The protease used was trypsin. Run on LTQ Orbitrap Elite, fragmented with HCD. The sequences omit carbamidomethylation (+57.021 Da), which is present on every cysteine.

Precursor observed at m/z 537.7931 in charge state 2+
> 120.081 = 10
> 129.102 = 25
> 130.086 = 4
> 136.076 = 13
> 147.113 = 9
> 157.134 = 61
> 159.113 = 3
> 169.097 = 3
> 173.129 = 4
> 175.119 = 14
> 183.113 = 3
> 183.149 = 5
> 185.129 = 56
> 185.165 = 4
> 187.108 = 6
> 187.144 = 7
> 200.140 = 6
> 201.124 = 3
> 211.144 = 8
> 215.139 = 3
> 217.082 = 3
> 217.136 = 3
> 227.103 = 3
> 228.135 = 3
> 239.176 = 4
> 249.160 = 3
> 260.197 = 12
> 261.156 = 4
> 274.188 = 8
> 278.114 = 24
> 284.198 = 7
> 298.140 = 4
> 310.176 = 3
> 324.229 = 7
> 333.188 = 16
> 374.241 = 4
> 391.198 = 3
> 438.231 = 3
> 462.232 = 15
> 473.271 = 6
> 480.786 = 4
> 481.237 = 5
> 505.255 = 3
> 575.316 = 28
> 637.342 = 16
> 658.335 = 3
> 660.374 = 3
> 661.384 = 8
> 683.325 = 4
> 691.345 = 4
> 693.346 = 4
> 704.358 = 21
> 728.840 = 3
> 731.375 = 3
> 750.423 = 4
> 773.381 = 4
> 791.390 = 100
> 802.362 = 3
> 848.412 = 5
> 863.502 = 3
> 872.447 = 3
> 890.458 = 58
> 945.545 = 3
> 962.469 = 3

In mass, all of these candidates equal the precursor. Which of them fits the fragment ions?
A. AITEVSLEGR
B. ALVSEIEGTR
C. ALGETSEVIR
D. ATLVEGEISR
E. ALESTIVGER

B: ALVSEIEGTR.

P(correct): 0.99
Fragment ions:
| m/z | ion |
|---|---|
| 175.119 | y_1 |
| 333.188 | y_3 |
| 462.232 | y_4 |
| 575.316 | y_5 |
| 704.358 | y_6 |
| 791.390 | y_7 |
| 890.458 | y_8 |
| 185.129 | b_2 |
| 284.198 | b_3 |
| 773.381 | y_7-H2O |
| 872.447 | y_8-H2O |
| 157.134 | a_2 |
| 159.113 | internal VS-CO |
| 169.097 | internal VS-H2O |
| 187.108 | internal VS |
| 217.082 | internal SE |